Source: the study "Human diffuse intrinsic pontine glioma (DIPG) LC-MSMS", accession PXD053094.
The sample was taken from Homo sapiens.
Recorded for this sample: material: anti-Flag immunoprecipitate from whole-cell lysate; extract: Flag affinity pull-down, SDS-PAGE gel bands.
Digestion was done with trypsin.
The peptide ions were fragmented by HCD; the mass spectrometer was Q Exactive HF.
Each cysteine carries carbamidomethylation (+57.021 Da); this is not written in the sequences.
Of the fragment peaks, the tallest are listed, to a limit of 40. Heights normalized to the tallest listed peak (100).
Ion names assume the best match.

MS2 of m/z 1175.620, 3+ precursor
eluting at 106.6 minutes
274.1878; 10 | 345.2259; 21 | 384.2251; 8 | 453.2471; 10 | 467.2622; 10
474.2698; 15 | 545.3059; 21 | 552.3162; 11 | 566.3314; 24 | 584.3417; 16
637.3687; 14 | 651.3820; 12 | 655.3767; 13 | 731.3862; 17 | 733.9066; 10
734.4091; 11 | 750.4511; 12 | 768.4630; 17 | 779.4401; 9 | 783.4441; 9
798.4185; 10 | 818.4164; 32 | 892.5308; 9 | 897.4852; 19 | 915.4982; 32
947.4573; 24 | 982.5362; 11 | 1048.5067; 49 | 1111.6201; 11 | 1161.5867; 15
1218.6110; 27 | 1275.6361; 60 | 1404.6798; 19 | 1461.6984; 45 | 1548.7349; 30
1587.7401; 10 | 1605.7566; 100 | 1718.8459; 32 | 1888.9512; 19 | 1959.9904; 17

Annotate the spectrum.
[(274.1878, "y2"), (345.2259, "y3"), (474.2698, "y4"), (545.3059, "y5"), (731.3862, "y6"), (818.4164, "y7"), (947.4573, "y8"), (1048.5067, "y9"), (1161.5867, "y10"), (1218.6110, "y11"), (1275.6361, "y12"), (1404.6798, "y13"), (1461.6984, "y14"), (1548.7349, "y15"), (1605.7566, "y16"), (1718.8459, "y17"), (1888.9512, "y19"), (1959.9904, "y20"), (384.2251, "b5"), (584.3417, "b7"), (655.3767, "b8"), (768.4630, "b9"), (915.4982, "b10"), (1111.6201, "b12"), (1587.7401, "y16-18"), (467.2622, "b6-18"), (566.3314, "b7-18"), (637.3687, "b8-18"), (750.4511, "b9-18"), (897.4852, "b10-18"), (552.3162, "int. PVLNQ"), (651.3820, "int. PVLNQV")]

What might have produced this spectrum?
AAAGLTVALM(+15.99)PVLNQVAGLLGSGEGGLTESWAEAVR
ID confidence: 0.99
Close rivals: none

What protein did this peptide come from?
Exosome complex component MTR3 (EXOSC6, Q5RKV6), residues 207 to 242.

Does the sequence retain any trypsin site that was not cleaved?
Zero.